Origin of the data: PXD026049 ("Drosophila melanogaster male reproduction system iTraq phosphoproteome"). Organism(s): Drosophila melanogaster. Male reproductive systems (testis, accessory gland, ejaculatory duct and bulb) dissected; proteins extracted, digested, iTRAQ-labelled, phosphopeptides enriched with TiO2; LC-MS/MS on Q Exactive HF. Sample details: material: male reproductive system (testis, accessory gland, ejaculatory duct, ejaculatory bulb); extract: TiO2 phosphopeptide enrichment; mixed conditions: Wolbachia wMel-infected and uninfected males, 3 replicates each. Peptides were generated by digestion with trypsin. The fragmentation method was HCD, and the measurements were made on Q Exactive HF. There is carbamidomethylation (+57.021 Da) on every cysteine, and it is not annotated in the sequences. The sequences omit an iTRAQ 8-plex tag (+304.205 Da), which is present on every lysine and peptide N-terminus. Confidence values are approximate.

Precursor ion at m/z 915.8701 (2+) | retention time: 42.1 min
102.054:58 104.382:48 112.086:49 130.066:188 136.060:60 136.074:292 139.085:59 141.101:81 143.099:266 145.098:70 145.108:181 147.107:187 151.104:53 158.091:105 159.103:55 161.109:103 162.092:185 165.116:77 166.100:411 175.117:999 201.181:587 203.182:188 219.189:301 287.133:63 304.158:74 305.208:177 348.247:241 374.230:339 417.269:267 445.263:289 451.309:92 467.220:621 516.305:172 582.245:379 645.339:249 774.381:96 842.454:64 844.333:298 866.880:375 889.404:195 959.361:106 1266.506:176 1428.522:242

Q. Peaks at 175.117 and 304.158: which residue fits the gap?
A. With a residue mass of 129.043, glutamate (E) matches the gap of 129.041.

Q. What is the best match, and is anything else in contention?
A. S[Phospho]AAEEDFDDYER
Chance of being right: 99%

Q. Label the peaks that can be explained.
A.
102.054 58 imm(E)
104.382 48 ?
112.086 49 imm(R-NH3)
130.066 188 ?
136.060 60 ?
136.074 292 imm(Y)
139.085 59 ?
141.101 81 ?
143.099 266 ?
145.098 70 ?
145.108 181 ?
147.107 187 ?
151.104 53 ?
158.091 105 y1-NH3
159.103 55 ?
161.109 103 ?
162.092 185 ?
165.116 77 ?
166.100 411 ?
175.117 999 y1
201.181 587 ?
203.182 188 ?
219.189 301 ?
287.133 63 y2-NH3
304.158 74 y2
305.208 177 whole tag
348.247 241 ?
374.230 339 ?
417.269 267 ?
445.263 289 b2-H3PO4
451.309 92 ?
467.220 621 y3
516.305 172 b3-H3PO4
582.245 379 y4
645.339 249 b4-H3PO4
774.381 96 b5-H3PO4
842.454 64 ?
844.333 298 y6
866.880 375 precursor-H3PO4 2+
889.404 195 b6-H3PO4
959.361 106 y7
1266.506 176 ?
1428.522 242 ?